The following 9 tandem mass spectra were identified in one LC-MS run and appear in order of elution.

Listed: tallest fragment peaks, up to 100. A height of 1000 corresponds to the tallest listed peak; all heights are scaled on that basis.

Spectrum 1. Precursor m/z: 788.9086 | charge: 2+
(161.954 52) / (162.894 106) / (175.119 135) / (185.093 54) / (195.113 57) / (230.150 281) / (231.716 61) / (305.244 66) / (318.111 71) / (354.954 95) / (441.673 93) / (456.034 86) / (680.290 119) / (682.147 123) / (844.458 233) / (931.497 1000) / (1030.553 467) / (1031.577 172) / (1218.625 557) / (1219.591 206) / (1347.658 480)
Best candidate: TKEGMVSGVNTVAQR (prob. 90%)
Chemical formula: C64H113N21O23S; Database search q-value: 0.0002; Neutral mass: 1575.803 Da; Residues whose order the peaks leave open: T1-K2, G4-M5, G8-Q14
Peak assignments: 175.119 [y1] | 230.150 [b2] | 318.111 [internal EGM] | 844.458 [y8] | 931.497 [y9] | 1030.553 [y10] | 1218.625 [y12] | 1347.658 [y13]

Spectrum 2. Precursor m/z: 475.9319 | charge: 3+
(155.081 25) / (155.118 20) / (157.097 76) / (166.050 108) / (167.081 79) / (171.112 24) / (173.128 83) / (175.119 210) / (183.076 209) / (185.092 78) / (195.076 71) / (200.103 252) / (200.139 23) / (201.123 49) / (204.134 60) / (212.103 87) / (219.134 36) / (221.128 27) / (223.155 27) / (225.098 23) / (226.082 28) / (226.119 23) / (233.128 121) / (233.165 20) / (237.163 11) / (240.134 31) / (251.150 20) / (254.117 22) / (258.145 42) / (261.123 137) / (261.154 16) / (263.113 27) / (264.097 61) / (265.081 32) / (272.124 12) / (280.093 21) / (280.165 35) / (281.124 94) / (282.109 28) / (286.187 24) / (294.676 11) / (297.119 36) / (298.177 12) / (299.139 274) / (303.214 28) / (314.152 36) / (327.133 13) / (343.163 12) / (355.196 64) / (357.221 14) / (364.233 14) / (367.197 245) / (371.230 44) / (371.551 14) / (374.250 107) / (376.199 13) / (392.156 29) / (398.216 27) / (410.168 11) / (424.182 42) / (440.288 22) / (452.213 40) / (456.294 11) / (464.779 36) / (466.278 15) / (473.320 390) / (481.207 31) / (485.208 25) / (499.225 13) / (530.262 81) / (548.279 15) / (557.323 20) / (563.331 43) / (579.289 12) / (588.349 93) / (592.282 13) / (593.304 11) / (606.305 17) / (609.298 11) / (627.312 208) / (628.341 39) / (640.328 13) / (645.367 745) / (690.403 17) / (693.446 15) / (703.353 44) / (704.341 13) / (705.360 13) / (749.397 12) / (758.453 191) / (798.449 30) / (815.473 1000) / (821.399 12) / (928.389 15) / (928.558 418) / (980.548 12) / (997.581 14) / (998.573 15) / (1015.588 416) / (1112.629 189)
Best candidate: AQNPSLGIGDVAKR (prob. 99%)
Chemical formula: C60H104N20O20; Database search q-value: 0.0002; Neutral mass: 1424.774 Da; Residues whose order the peaks leave open: A1-Q2
Peak assignments: 157.097 [internal PS-28] | 167.081 [internal PS-18] | 171.112 [internal LG] | 173.128 [internal SL-28] | 175.119 [y1] | 183.076 [b2-17] | 185.092 [internal PS] | 200.103 [b2] | 200.139 [internal AK] | 201.123 [internal SL] | 212.103 [internal NP] | 237.163 [y4^2] | 240.134 [internal SLG-18] | 258.145 [internal SLG] | 272.124 [internal GDV] | 280.165 [internal PSL-18] | 286.187 [y2-17] | 294.676 [y5^2] | 297.119 [b3-17] | 298.177 [internal PSL] | 303.214 [y2] | 343.163 [internal GIGD] | 355.196 [internal PSLG] | 357.221 [y3-17] | 371.230 [internal SLGI] | 371.551 [y11^3] | 374.250 [y3] | 456.294 [y4-17] | 464.779 [y9^2] | 473.320 [y4] | 481.207 [b5-17] | 588.349 [y5] | 593.304 [b6-18] | 628.341 [y6-17] | 645.367 [y6] | 758.453 [y7] | 798.449 [y8-17] | 815.473 [y8] | 928.558 [y9] | 997.581 [y10-18] | 998.573 [y10-17] | 1015.588 [y10] | 1112.629 [y11]

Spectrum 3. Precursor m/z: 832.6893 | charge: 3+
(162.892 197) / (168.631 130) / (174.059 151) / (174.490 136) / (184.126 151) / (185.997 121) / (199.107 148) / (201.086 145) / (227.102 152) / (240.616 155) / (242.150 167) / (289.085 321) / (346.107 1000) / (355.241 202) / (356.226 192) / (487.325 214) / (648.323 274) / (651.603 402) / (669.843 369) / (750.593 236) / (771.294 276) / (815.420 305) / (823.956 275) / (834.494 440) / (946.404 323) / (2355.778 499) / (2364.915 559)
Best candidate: [Acetyl]-MDGMKPETTAEENQDEREESK (prob. 90%)
Chemical formula: C98H158N28O44S2; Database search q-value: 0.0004; Neutral mass: 2495.046 Da; Residues whose order the peaks leave open: M4-K5, P6-E16, R17-K21
Peak assignments: 174.059 [b1] | 289.085 [b2] | 346.107 [b3] | 648.323 [y5] | 946.404 [y16^2]

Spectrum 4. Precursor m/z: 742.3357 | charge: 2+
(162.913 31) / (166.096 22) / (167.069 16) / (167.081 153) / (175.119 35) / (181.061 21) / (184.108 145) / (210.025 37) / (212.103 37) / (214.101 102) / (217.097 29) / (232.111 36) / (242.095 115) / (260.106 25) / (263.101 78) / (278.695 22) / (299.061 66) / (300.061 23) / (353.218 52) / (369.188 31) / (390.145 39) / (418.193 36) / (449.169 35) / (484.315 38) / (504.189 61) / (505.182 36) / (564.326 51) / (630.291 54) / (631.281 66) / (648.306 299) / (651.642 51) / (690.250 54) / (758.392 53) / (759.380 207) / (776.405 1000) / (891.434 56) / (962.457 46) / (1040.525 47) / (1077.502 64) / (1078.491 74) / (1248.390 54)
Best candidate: QMFDADPDRFNK (prob. 99%)
Chemical formula: C64H94N18O21S; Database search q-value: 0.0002; Neutral mass: 1482.657 Da; Residues whose order the peaks leave open: Q1-M2, D4-A5, P7-D8, R9-K12
Peak assignments: 232.111 [a2] | 242.095 [b2-18] | 260.106 [b2] | 263.101 [internal FD] | 369.188 [internal PDR] | 390.145 [b3-17] | 449.169 [internal FDAD] | 504.189 [b4-18] | 564.326 [y4] | 690.250 [b6-18] | 758.392 [y6-18] | 759.380 [y6-17] | 776.405 [y6] | 891.434 [y7] | 1077.502 [y9]

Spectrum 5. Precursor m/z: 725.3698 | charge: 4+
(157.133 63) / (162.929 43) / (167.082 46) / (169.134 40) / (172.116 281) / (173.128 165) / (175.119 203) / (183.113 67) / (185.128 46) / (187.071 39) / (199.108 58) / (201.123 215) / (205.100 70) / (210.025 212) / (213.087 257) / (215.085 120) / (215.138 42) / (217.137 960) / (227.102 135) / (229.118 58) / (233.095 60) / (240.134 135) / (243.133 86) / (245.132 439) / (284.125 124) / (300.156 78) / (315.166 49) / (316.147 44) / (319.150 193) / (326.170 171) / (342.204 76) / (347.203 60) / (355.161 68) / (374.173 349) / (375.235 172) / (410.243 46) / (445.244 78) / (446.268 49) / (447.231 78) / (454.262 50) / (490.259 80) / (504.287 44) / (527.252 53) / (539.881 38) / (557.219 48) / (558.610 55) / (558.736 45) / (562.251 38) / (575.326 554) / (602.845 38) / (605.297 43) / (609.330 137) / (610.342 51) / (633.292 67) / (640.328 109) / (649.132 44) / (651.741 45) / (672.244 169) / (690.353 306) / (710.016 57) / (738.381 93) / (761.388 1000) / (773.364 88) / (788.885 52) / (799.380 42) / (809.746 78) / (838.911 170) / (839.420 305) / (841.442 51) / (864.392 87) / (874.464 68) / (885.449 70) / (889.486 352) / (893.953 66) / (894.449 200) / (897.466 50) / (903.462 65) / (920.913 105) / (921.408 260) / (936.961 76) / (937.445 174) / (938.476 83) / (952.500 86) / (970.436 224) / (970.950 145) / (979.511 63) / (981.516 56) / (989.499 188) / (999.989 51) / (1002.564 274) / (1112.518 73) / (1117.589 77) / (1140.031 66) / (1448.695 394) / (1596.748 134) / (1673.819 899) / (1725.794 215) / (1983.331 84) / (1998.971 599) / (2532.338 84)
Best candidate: MLEVLGEKPDLPEGASDDIKADASNRK (prob. 99%)
Chemical formula: C122H204N34O45S; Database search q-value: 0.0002; Neutral mass: 2897.450 Da; Residues whose order the peaks leave open: M1-L2, V4-K8, P9-D10, E13-D17, S24-K27
Peak assignments: 187.071 [internal GE] | 199.108 [internal PE-28] | 201.123 [internal EV-28] | 213.087 [internal PD] | 215.138 [internal LE-28] | 217.137 [a2] | 227.102 [internal PE] | 229.118 [internal EV] | 243.133 [internal LE] | 245.132 [b2] | 284.125 [internal PEG] | 300.156 [internal LGE] | 315.166 [internal GEK] | 326.170 [internal PDL] | 342.204 [internal LEV] | 355.161 [internal PEGA] | 374.173 [b3] | 445.244 [y8^2] | 504.287 [y4] | 557.219 [internal PEGASD] | 558.610 [y16^3] | 575.326 [y5] | 690.353 [y6] | 761.388 [y7] | 788.885 [y15^2] | 885.449 [y25^3] | 889.486 [y8] | 893.953 [y17^2] | 999.989 [y19^2] | 1002.564 [y9] | 1117.589 [y10] | 1673.819 [y16] | 1998.971 [y19]

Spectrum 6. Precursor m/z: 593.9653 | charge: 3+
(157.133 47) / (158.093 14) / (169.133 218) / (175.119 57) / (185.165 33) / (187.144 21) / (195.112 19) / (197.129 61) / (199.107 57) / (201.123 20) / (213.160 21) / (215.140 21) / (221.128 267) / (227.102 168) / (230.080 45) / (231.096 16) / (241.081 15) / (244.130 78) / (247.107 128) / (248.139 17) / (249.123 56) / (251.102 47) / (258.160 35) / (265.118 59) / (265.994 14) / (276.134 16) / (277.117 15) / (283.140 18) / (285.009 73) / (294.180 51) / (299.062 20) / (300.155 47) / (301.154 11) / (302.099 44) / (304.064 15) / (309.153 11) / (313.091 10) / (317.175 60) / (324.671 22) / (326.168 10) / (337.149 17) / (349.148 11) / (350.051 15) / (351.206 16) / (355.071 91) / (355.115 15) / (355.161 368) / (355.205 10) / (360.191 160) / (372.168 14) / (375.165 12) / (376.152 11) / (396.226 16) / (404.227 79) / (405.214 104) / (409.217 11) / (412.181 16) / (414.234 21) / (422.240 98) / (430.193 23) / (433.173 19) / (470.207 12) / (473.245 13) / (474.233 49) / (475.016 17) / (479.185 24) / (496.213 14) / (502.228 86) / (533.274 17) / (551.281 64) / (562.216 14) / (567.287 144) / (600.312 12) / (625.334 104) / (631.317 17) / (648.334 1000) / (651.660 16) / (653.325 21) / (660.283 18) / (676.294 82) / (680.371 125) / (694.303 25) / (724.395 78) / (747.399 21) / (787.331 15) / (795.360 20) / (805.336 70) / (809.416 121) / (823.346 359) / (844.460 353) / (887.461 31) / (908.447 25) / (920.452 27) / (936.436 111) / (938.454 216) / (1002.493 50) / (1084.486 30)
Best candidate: KDGEYTEIPVPEQFK (prob. 99%)
Chemical formula: C81H122N18O27; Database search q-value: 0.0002; Neutral mass: 1778.874 Da; Residues whose order the peaks leave open: K1-D2, Y5-T6, F14-K15
Peak assignments: 169.133 [internal PV-28] | 197.129 [internal PV] | 227.102 [b2-17] | 231.096 [internal TE] | 244.130 [b2] | 247.107 [internal YT-18] | 248.139 [internal QF-28] | 265.118 [internal YT] | 276.134 [internal QF] | 283.140 [b3-18] | 294.180 [y2] | 301.154 [b3] | 302.099 [internal DGE] | 324.671 [y5^2] | 326.168 [internal VPE] | 337.149 [internal PEQ-18] | 355.161 [internal PEQ] | 404.227 [y3-18] | 405.214 [y3-17] | 412.181 [b7^2] | 422.240 [y3] | 430.193 [b4] | 502.228 [internal PEQF] | 533.274 [y4-18] | 551.281 [y4] | 631.317 [y5-17] | 648.334 [y5] | 676.294 [b6-18] | 694.303 [b6] | 747.399 [y6] | 805.336 [b7-18] | 823.346 [b7] | 844.460 [y7] | 936.436 [b8]

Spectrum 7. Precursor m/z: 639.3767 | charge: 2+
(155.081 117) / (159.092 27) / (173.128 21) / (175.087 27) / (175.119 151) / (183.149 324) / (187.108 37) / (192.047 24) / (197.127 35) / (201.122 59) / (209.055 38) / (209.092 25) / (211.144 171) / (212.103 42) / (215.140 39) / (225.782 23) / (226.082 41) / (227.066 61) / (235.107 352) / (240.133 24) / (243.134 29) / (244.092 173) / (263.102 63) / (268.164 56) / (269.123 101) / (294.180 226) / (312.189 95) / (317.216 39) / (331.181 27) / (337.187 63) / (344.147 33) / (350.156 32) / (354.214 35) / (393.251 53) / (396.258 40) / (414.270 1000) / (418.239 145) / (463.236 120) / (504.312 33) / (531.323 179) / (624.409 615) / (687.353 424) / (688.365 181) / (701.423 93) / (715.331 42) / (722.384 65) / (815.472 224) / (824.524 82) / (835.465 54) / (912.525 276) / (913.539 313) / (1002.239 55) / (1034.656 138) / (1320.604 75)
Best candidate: DQPLTVPLPGIK (prob. 90%)
Chemical formula: C59H100N14O17; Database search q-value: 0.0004; Neutral mass: 1276.739 Da; Residues whose order the peaks leave open: D1-Q2, P3-L4, T5-V6, P7-L8, G10-K12
Peak assignments: 226.082 [b2-18] | 227.066 [b2-17] | 244.092 [b2] | 268.164 [internal LPG] | 294.180 [internal PLT-18] | 312.189 [internal PLT] | 317.216 [y3] | 396.258 [y4-18] | 414.270 [y4] | 624.409 [y6] | 824.524 [y8] | 1034.656 [y10]
Likely also present: DFTPNGLLGSVR, charge 2, m/z 638.34; its peaks: 175.119 [y1] | 263.102 [b2] | 418.239 [y4] | 531.323 [y5] | 815.472 [y8] | 912.525 [y9]

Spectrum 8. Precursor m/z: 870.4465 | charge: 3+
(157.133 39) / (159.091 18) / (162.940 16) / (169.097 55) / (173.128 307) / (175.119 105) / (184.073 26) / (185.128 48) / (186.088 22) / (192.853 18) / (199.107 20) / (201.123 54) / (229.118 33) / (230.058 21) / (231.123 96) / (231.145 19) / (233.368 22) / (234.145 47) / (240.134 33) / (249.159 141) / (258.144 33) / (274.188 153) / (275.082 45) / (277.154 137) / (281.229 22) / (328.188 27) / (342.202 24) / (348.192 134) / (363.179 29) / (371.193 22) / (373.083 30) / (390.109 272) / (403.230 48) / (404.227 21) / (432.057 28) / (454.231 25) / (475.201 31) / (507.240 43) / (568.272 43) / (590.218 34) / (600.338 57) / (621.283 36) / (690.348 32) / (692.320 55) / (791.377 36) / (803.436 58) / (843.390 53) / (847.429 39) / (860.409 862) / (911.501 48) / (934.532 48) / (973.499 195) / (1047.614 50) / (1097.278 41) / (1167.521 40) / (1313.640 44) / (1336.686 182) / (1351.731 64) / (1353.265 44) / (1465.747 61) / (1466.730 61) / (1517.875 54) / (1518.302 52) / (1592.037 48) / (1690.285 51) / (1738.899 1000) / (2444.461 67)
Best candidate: SIC[Carbamidomethyl]NDILDVLDKHLIPAANSGESK (prob. 90%)
Chemical formula: C111H185N31O39S; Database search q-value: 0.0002; Neutral mass: 2608.318 Da; Residues whose order the peaks leave open: S1-I2, C3-N4, I6-D11, K12-L14, P16-A17, S20-E22, S23-K24
Peak assignments: 173.128 [a2] | 201.123 [b2] | 234.145 [y2] | 240.134 [internal PAA] | 328.188 [internal LDV] | 342.202 [internal DIL] | 390.109 [internal C[Carbamidomethyl]ND] | 475.201 [b4] | 507.240 [y5] | 590.218 [b5] | 621.283 [y6] | 692.320 [y7] | 843.390 [y9-17] | 860.409 [y9] | 973.499 [y10] | 1351.731 [y13]

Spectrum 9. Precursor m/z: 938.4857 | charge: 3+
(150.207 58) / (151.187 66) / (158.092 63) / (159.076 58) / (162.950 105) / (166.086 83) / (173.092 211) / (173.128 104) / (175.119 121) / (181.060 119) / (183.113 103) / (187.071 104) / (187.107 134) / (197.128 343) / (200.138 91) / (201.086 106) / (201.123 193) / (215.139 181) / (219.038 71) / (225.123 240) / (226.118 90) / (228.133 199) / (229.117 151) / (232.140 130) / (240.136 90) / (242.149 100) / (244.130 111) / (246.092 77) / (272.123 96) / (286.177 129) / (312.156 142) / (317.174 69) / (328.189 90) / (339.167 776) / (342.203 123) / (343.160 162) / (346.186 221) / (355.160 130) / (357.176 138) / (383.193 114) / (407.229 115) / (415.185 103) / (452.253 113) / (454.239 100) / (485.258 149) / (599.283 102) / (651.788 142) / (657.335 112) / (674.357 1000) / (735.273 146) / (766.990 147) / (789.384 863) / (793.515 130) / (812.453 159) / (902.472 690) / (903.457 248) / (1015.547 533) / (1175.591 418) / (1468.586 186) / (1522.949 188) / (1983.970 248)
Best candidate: ELNIDVADVESLLVQC[Carbamidomethyl]ILDNTINGR (prob. 90%)
Chemical formula: C119H201N33O43S; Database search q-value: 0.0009; Neutral mass: 2812.435 Da; Residues whose order the peaks leave open: E1-N3, I4-Q15, N20-I22
Peak assignments: 158.092 [y1-17] | 159.076 [internal AD-28] | 173.128 [internal SL-28] | 175.119 [y1] | 183.113 [internal SL-18] | 187.071 [internal AD] | 200.138 [internal LN-28] | 201.123 [internal SL] | 215.139 [a2] | 225.123 [b2-18] | 228.133 [internal LN] | 229.117 [internal ID] | 232.140 [y2] | 339.167 [b3-18] | 342.203 [internal ILD] | 343.160 [internal NID] | 346.186 [y3] | 357.176 [b3] | 452.253 [b4-18] | 657.335 [y6-17] | 674.357 [y6] | 789.384 [y7] | 902.472 [y8] | 1015.547 [y9] | 1175.591 [y10]

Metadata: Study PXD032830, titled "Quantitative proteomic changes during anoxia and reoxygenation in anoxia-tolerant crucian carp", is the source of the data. Tissue lysis, acetone precipitation, reduction and alkylation, trypsin digestion, ZipTip C18 cleanup; nano-LC on a 50 cm PepMap C18 column with a Q Exactive, data-dependent top-10 HCD, label-free quantification. Sample conditions: organism: Carassius carassius. Protease: trypsin. Source instrument: Q Exactive.